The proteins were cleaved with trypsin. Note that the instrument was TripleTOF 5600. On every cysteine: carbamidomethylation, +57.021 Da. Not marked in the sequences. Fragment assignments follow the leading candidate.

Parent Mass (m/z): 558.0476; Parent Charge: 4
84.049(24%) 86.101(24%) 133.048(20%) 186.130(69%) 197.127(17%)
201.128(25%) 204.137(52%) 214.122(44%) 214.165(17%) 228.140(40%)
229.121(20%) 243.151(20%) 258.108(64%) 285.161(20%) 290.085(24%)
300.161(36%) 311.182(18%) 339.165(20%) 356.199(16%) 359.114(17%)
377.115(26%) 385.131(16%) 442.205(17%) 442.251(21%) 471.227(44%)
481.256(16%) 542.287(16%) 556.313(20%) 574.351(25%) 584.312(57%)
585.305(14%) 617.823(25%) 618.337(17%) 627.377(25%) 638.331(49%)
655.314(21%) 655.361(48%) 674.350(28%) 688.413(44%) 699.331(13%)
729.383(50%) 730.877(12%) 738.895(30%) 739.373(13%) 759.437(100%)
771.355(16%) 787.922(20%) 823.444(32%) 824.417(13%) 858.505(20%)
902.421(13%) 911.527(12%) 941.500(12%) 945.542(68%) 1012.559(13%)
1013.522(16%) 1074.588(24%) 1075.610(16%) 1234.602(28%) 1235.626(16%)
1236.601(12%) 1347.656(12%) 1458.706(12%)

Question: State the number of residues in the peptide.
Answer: The peptide has 21 residues.

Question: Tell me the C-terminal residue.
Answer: Lysine, written K.

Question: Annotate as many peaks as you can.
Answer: 204.137 is y2 +GK | 574.351 is y5 +KLE | 688.413 is y6 +N | 759.437 is y7 +A | 858.505 is y8 +V | 945.542 is y9 +S | 1074.588 is y10 +E | 1234.602 is y11 +C | 617.823 is y11^2 | 674.350 is y12^2 +L | 787.922 is y14^2 +VQ | 823.444 is y15^2 +A | 214.122 is b2 +NV | 285.161 is b3 +A | 356.199 is b4 +A | 471.227 is b5 +D | 584.312 is b6 +I | 1013.522 is b19^2 | 1458.706 is y13-17 | 729.383 is y13-18^2 | 339.165 is b4-17 | 638.331 is b7-17 | 556.313 is a6 | 229.121 is internal-DI | 258.108 is internal-AAD | 290.085 is internal-CE | 377.115 is internal-CES

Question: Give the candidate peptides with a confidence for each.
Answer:
  NVAADIAVQLCESVANKLEGK [secure, 99%]

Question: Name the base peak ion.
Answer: m/z 759.437 is y7: the last 7 residues (ANKLEGK), charge 1+.

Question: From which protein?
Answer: Signal recognition particle receptor subunit alpha (SRPRA, P08240), residues 353 to 373.

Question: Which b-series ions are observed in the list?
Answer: b2, b3, b4, b5, b6 and b19.